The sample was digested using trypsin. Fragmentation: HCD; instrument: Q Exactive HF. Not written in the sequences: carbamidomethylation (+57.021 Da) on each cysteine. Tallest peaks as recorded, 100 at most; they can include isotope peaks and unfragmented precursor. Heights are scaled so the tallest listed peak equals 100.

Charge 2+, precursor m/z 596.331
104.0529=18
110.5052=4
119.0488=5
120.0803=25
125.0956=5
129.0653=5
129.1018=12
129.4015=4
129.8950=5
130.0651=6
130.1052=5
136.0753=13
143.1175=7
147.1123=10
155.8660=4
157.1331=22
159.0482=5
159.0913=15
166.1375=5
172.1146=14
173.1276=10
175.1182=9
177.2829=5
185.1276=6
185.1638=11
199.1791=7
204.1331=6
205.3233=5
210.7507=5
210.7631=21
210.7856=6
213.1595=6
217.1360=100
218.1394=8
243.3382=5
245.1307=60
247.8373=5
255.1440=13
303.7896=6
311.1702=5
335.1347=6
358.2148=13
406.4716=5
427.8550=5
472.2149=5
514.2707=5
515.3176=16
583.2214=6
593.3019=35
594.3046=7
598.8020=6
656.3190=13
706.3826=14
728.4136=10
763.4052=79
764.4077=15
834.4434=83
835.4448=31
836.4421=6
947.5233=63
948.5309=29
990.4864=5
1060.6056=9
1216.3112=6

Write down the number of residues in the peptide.
Peptide length = 11 residues.

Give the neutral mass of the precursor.
A neutral mass of 1190.647 Da follows from (m/z − 1.00728) × 2.

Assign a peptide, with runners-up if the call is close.
MIIAGISAYPR
Chance of being right: 0.99

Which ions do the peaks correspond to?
{"175.1182": "y1 +R", "593.3019": "y5", "706.3826": "y6 +I", "763.4052": "y7 +G", "834.4434": "y8 +A", "947.5233": "y9 +I", "1060.6056": "y10 +I", "245.1307": "b2 +MI", "358.2148": "b3 +I", "255.1440": "y2-NH3", "217.1360": "a2", "129.0653": "AG internal", "157.1331": "IA-CO internal", "185.1276": "IA internal", "104.0529": "M immonium", "136.0753": "Y immonium", "218.1394": "a2 M+1", "594.3046": "y5 M+1", "764.4077": "y7 M+1", "835.4448": "y8 M+1", "836.4421": "y8 M+2", "948.5309": "y9 M+1"}

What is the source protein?
Serine hydroxymethyltransferase (LOC116294984, A0A6P8HQA2, Actinia tenebrosa), residues 190 to 200.

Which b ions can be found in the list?
b2 and b3.

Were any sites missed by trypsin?
No missed sites.